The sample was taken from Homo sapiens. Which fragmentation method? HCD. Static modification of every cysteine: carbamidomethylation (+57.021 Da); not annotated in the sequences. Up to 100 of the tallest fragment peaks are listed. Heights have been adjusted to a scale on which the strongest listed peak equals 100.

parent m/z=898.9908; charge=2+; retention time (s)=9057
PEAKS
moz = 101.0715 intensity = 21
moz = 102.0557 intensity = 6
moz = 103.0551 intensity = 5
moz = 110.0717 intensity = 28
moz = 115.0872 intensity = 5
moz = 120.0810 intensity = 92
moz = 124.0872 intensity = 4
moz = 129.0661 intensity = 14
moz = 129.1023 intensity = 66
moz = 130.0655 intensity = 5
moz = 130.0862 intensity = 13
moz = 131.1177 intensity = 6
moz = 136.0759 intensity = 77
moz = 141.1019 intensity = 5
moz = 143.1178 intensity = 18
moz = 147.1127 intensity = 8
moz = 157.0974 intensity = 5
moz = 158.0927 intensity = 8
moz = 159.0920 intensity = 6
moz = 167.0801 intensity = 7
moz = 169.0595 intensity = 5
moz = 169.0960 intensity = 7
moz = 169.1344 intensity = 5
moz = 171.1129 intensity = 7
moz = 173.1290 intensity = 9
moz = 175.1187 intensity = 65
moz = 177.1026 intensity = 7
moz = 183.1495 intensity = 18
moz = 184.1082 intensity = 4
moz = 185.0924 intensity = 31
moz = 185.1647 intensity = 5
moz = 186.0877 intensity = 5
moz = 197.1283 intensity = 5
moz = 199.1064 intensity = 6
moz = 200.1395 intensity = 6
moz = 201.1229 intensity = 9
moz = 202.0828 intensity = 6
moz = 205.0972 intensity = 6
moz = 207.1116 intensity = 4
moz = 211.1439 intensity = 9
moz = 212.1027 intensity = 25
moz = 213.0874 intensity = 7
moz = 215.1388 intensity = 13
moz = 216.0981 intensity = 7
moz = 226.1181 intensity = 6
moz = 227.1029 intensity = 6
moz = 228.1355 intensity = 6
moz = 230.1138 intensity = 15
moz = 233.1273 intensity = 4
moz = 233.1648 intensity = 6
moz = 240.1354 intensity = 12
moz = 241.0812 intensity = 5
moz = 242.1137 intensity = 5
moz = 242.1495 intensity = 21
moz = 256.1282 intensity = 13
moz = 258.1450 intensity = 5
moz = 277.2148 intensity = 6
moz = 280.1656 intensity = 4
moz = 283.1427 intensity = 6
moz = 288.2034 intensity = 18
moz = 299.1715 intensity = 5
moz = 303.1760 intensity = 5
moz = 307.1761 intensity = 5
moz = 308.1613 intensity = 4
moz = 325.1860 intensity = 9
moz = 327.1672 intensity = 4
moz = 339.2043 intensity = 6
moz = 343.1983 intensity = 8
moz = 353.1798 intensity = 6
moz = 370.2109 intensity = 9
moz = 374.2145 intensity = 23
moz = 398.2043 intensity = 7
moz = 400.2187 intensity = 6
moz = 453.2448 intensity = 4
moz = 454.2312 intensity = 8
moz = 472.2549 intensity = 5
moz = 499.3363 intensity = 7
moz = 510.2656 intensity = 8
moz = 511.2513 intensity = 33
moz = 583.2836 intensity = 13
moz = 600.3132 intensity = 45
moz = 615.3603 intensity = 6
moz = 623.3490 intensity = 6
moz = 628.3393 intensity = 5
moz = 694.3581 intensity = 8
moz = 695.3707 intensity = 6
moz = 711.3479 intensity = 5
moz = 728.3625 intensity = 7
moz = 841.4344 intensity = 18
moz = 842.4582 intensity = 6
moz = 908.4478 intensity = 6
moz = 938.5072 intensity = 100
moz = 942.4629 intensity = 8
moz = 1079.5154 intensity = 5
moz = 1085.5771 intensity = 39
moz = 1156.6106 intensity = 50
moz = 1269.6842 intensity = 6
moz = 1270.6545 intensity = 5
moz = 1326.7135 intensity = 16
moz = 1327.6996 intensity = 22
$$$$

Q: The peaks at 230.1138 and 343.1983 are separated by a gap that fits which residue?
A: Gap 113.0845: leucine or isoleucine (L/I), residue mass 113.0841.

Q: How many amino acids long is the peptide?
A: Its length is 16 residues.

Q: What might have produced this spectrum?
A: QTLQGLAFPLQPEAQR (confidence 0.99)

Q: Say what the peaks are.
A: a1 at 101.0715, immonium E at 102.0557, immonium F at 120.0810, internal GL-CO at 143.1178, y1-NH3 at 158.0927, internal GL at 171.1129, y1 at 175.1187, internal PL-CO at 183.1495, internal QG at 186.0877, internal TL-H2O at 197.1283, internal PE-CO at 199.1064, internal PL at 211.1439, b2-H2O at 212.1027, b2-NH3 at 213.0874, internal TL at 215.1388, internal QP at 226.1181, internal PE at 227.1029, b2 at 230.1138, internal LQ at 242.1495, internal LQG at 299.1715, y2 at 303.1760, b3-H2O at 325.1860, internal PLQ at 339.2043, b3 at 343.1983, internal QGLA at 370.2109, y3 at 374.2145, internal TLQG at 400.2187, b4-H2O at 453.2448, b4-NH3 at 454.2312, b5-H2O at 510.2656, b5-NH3 at 511.2513, y5-NH3 at 583.2836, y5 at 600.3132, b6-H2O at 623.3490, b7-NH3 at 695.3707, y6-NH3 at 711.3479, y6 at 728.3625, y8 at 938.5072, y9 at 1085.5771, y10 at 1156.6106, y11 at 1269.6842, y12 at 1326.7135

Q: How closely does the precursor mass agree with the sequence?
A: Referenced to the computed m/z of 898.9863, the error is +5.0 ppm.

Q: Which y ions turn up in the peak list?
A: y1, y2, y3, y5, y6, y8, y9, y10, y11 and y12.